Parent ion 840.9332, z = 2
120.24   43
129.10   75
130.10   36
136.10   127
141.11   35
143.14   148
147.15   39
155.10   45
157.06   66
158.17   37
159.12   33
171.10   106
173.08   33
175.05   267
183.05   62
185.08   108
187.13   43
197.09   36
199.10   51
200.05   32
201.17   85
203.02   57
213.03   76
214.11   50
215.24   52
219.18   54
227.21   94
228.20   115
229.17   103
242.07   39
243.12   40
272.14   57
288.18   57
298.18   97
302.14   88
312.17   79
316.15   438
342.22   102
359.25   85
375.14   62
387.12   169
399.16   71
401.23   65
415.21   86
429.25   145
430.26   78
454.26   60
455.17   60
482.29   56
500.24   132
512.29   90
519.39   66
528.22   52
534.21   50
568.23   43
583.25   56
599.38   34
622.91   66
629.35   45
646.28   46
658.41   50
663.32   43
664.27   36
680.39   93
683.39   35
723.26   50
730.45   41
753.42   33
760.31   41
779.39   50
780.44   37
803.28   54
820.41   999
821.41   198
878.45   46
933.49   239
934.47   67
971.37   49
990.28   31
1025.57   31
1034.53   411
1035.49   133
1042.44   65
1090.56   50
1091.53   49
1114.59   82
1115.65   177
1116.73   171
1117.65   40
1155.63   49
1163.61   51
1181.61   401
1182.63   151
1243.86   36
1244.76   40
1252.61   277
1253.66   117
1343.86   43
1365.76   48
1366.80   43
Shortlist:
1. SDILAFTLPGFATGDR: 0.99
Mods: none
Calculated monoisotopic mass: 1679.8519 Da
Share of listed intensity explained: 52%
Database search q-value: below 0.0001
From protein: Glutamine-dependent NAD(+) synthetase (nadE, I7GDU2)
Location: 392-407
Protein's organism: Mycolicibacterium smegmatis
Measured neutral mass: 1679.852 Da
Assigned peaks:
* 519.39 = y5
* 723.26 = y7
* 820.41 = y8
* 933.49 = y9
* 1034.53 = y10
* 1181.61 = y11
* 1252.61 = y12
* 1365.76 = y13
* 683.39 = y13(2+)
* 203.02 = b2
* 316.15 = b3
* 429.25 = b4
* 500.24 = b5
* 272.14 = y2-18
* 1163.61 = y11-18
* 185.08 = b2-18
* 298.18 = b3-18
* 482.29 = b5-18
* 629.35 = b6-18
* 730.45 = b7-18
* 288.18 = a3
* 401.23 = a4
* 175.05 = a2 or y1
* 821.41 = y8+i
* 934.47 = y9+i
* 1035.49 = y10+i
* 1182.63 = y11+i
* 1253.66 = y12+i
* 1366.80 = y13+i

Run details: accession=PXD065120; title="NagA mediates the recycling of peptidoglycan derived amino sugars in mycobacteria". organism=Mycolicibacterium smegmatis. Recorded for this sample: material: whole cells; medium: Middlebrook 7H9; time: mid-exponential phase (OD600 0.8); genotype: nagA deletion mutant. Proteolysis: trypsin. Note that the instrument was Orbitrap Fusion. Fragments were measured at unit resolution, so match them within 0.5 m/z.